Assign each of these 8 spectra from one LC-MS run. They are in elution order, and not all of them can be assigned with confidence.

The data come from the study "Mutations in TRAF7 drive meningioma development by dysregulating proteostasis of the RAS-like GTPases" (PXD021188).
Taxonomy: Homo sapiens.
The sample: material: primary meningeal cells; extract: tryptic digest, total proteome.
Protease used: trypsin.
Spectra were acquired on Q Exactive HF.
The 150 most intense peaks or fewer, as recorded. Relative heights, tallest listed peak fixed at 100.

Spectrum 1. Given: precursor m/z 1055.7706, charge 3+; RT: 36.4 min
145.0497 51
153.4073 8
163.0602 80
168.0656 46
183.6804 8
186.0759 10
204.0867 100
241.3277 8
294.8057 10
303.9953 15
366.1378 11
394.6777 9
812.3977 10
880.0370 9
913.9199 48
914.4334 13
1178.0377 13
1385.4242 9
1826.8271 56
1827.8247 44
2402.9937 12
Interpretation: no reliable match

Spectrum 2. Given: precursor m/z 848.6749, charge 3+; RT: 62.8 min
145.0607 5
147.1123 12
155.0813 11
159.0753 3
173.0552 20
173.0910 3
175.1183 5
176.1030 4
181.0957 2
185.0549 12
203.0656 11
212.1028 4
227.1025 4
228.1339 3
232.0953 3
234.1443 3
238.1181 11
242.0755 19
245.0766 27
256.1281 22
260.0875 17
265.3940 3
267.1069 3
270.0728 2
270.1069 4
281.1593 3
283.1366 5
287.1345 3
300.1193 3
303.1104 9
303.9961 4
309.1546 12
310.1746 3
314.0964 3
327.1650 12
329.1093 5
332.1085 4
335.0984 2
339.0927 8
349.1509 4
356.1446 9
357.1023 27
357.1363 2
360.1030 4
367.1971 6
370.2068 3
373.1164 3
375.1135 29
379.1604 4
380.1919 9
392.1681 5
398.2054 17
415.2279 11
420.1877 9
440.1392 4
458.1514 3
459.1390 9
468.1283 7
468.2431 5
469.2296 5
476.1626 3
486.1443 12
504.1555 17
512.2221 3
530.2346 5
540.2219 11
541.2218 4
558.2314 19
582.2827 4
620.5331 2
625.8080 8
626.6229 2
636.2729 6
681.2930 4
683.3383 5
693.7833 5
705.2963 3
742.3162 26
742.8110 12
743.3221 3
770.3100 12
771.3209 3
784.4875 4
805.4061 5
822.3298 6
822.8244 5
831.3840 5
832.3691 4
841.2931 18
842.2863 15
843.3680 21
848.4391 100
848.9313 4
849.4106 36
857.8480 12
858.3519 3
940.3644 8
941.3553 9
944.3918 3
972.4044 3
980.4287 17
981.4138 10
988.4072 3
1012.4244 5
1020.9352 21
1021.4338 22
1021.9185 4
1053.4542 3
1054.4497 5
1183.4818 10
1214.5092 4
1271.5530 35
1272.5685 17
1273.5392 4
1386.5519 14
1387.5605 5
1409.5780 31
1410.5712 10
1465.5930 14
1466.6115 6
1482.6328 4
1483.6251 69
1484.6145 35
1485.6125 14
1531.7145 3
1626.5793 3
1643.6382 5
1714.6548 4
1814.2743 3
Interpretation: no confident match

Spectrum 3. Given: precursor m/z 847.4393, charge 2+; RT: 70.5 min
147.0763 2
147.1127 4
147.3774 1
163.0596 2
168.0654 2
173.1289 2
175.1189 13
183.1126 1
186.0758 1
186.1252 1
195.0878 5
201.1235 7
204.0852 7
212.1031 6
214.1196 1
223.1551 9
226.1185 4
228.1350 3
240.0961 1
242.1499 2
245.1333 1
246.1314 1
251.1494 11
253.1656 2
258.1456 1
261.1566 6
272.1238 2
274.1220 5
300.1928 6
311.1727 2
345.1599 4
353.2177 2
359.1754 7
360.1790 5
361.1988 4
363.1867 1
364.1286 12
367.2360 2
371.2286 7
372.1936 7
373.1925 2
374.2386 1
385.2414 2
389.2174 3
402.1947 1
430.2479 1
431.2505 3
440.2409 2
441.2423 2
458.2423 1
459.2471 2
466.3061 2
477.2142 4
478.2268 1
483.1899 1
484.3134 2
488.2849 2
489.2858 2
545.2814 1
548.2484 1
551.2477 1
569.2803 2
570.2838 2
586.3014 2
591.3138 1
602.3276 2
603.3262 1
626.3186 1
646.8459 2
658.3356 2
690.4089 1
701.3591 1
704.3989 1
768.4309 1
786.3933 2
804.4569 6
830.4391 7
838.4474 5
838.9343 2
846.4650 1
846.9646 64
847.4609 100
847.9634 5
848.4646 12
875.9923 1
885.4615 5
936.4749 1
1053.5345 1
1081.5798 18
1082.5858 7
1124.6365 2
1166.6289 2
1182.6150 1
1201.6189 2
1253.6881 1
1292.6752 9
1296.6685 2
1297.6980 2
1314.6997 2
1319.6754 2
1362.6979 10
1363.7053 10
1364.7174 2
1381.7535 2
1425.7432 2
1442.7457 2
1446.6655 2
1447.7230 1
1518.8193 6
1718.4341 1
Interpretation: ISSNPNPVVQMSVGHK
Certainty: 0.85
Modifications: none | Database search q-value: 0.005 | Species: Homo sapiens | Order not shown by the fragments: I1-S2, S3-N4, P5-N6, P7-V8, M11-H15
Annotation:
* 147.1127 = y1+
* 658.3356 = y6+
* 786.3933 = y7+
* 885.4615 = y8+
* 1081.5798 = y10+
* 1292.6752 = y12+
* 646.8459 = y12++
* 201.1235 = b2+
* 402.1947 = b4+
* 183.1126 = b2-H2O+
* 173.1289 = a2+
* 838.9343 = precursor-NH3++
* 1082.5858 = y10+ iso1

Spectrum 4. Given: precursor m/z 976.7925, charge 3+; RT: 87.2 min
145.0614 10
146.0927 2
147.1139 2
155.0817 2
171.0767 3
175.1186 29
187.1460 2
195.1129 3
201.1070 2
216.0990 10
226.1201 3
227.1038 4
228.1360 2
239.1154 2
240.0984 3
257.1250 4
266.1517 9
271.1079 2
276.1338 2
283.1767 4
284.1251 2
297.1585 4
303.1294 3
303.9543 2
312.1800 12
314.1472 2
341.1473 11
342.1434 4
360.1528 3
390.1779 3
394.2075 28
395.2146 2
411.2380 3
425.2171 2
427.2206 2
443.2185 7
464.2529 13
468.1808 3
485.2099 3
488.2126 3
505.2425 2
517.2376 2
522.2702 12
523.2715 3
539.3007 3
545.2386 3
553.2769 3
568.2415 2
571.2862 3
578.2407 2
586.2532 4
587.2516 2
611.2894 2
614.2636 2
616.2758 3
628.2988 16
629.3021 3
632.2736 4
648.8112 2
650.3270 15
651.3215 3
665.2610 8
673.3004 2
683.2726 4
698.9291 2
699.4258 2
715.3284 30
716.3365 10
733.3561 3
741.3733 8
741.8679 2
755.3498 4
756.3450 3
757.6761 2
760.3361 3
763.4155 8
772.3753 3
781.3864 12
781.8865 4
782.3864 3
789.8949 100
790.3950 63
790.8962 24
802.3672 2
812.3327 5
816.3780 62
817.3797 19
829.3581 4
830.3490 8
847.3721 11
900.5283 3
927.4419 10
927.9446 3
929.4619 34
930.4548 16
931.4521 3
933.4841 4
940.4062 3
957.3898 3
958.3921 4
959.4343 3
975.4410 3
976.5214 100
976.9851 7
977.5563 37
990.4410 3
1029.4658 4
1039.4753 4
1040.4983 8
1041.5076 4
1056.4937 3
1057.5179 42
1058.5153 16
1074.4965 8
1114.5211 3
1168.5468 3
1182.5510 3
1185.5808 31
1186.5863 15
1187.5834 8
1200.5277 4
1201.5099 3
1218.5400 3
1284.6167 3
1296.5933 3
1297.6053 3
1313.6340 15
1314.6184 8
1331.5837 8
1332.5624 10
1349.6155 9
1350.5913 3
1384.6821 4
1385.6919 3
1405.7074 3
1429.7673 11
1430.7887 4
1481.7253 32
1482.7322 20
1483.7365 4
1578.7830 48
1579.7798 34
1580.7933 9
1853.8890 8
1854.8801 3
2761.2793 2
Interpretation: unassigned

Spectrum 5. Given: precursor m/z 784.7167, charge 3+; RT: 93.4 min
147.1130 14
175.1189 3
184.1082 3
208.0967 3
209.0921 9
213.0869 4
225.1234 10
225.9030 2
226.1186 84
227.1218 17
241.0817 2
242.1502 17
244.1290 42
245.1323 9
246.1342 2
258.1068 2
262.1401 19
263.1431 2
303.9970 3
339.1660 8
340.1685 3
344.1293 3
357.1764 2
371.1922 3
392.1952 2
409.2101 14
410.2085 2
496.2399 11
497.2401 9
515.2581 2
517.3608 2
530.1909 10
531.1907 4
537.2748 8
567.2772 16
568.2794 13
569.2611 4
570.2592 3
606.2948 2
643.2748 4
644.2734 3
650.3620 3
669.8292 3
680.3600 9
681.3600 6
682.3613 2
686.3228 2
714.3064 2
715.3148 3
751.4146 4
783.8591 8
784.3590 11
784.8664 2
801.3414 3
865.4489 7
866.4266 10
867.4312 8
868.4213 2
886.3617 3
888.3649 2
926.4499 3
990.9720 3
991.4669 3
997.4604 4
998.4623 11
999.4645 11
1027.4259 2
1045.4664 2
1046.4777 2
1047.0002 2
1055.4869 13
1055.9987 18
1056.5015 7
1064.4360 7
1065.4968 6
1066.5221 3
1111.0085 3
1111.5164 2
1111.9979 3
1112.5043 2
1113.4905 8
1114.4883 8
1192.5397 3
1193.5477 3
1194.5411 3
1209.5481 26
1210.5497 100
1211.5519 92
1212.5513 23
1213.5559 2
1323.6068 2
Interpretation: unknown

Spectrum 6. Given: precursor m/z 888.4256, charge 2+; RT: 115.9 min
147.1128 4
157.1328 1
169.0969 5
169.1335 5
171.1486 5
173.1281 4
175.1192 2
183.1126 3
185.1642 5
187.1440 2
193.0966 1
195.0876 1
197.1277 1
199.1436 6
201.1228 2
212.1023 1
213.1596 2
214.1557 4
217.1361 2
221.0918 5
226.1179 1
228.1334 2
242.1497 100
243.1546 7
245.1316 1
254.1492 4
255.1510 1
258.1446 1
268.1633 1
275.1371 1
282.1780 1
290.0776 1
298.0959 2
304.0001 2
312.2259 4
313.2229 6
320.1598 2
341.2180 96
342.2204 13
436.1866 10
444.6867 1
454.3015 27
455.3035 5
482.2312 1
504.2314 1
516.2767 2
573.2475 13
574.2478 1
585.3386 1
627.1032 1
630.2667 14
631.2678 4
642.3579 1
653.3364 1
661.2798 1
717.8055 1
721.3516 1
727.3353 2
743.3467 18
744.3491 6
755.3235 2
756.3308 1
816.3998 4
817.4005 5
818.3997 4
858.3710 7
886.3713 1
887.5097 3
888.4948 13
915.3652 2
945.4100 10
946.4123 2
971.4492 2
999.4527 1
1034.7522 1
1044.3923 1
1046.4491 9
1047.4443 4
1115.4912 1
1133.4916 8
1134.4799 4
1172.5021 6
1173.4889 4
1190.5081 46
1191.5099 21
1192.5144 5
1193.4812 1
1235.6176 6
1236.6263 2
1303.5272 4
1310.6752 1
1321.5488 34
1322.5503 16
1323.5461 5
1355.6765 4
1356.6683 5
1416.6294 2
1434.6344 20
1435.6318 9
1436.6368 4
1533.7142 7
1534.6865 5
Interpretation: none found

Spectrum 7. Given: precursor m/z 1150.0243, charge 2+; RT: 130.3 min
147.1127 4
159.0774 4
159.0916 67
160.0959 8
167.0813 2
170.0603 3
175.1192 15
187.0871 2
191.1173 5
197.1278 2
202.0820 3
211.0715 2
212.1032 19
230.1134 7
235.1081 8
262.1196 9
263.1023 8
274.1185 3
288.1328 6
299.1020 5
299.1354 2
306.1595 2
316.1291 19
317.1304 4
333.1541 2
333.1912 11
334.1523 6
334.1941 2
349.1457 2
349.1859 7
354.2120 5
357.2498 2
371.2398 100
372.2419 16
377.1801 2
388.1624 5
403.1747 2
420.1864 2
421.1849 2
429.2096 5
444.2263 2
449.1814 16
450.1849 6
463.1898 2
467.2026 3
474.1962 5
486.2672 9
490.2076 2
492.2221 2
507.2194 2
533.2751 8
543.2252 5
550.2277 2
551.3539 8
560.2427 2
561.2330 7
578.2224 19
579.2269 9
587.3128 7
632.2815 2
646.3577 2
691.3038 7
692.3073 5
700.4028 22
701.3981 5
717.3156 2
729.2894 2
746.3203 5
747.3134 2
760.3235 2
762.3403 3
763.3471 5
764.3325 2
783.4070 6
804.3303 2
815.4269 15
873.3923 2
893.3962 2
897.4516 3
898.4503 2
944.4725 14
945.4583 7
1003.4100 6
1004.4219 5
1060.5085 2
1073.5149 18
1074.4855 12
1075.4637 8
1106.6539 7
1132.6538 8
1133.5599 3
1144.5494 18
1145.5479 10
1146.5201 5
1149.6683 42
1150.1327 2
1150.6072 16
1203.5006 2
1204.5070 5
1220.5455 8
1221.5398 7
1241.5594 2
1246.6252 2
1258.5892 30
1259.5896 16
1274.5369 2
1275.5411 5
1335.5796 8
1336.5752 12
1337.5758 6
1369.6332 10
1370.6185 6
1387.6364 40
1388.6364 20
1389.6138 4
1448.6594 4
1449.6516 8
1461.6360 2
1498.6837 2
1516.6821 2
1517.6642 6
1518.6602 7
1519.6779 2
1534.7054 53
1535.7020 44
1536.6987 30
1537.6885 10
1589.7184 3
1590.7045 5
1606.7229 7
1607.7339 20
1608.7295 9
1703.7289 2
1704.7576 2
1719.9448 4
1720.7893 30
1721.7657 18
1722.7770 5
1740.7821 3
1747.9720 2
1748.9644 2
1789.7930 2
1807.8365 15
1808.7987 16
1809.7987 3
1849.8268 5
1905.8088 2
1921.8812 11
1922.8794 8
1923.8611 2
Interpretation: unknown

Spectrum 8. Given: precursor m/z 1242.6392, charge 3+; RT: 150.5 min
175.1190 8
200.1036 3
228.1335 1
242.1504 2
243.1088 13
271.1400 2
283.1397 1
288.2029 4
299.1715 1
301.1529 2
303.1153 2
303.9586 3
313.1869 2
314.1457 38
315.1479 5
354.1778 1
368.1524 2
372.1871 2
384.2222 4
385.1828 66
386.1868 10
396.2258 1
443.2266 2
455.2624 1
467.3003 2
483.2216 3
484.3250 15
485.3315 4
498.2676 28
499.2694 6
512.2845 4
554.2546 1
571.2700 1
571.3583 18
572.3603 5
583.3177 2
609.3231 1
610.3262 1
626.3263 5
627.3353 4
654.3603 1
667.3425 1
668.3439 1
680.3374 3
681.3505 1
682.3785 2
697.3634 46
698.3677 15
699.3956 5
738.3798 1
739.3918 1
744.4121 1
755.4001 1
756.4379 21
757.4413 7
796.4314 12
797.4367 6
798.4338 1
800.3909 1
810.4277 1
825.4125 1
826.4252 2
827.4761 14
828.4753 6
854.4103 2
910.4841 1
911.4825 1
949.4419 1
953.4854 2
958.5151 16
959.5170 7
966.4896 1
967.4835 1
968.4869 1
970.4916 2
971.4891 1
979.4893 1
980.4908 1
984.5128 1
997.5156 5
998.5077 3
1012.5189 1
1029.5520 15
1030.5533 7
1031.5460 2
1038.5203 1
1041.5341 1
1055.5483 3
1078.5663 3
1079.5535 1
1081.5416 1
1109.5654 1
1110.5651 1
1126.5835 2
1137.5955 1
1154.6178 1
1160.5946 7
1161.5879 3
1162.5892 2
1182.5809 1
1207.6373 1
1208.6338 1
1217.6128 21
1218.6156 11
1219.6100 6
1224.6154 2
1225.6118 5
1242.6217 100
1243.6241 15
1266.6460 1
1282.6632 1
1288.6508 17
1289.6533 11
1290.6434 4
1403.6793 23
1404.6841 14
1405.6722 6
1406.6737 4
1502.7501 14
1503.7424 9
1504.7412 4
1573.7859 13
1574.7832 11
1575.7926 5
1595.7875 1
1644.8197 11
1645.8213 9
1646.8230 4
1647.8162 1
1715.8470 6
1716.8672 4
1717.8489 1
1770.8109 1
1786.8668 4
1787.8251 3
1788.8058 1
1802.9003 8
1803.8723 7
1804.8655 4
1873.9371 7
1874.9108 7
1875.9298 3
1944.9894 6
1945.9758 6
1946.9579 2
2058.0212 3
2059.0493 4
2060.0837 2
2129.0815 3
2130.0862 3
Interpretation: unidentified